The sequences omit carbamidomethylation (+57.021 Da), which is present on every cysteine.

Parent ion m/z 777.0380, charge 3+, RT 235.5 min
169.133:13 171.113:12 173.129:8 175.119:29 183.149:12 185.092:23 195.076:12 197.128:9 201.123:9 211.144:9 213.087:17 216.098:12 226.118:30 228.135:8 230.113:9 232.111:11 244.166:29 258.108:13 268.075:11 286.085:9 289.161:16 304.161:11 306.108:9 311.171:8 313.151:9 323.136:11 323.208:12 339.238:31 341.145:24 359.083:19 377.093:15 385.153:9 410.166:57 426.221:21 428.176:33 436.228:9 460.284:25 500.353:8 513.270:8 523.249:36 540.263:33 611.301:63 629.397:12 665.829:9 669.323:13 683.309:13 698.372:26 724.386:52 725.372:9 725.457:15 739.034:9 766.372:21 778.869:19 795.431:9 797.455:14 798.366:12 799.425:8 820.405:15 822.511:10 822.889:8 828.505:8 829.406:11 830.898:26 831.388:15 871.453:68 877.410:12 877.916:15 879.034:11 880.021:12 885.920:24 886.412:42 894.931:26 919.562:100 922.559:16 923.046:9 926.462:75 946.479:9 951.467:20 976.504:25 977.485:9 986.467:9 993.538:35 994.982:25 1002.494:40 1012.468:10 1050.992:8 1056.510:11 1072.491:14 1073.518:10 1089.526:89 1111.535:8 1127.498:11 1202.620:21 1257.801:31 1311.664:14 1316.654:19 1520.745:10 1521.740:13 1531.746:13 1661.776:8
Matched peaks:
y1 175.119
y2 289.161
y3 426.221
y4 540.263
y5 611.301
y6 724.386
y7 871.453
y7++ 436.228
y8 1002.494
y9 1089.526
y10 1202.620
y11 1316.654
y13 1531.746
y13++ 766.372
y14++ 830.898
y15++ 894.931
y16++ 951.467
y17++ 994.982
b2 213.087
b3 341.145
b4 428.176
b6 669.323
b7 798.366
b10 1127.498
y9-NH3 1072.491
y15-H2O++ 885.920
y15-NH3++ 886.412
y17-NH3++ 986.467
b2-H2O 195.076
b3-H2O 323.136
b4-H2O 410.166
b5-H2O 523.249
b18-NH3++ 1012.468
a2 185.092
a3 313.151
int(SI-CO) 173.129
int(SI) 201.123
int(QS) 216.098
int(PQ) 226.118
int(NL) 228.135
int(QE-CO) 230.113
int(QE) 258.108
Peptide candidates: {"DPQSIQESQNLSMFLANHNR": "99%"}
Elemental formula: C97H153N31O34S
Calculated monoisotopic mass: 2328.0917 Da
Precursor error: +0.2 ppm
Observed mass: 2328.092 Da

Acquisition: In terms of species, the sample is from Homo sapiens. Recorded for this sample: material: peripheral blood mononuclear cell nuclear extract; treatment: none (nuclear proteome); extract: nuclear extract, FASP digest; method: label-free, SAX fractionation; fraction: SAX pH 11. Note that fragmentation was by HCD.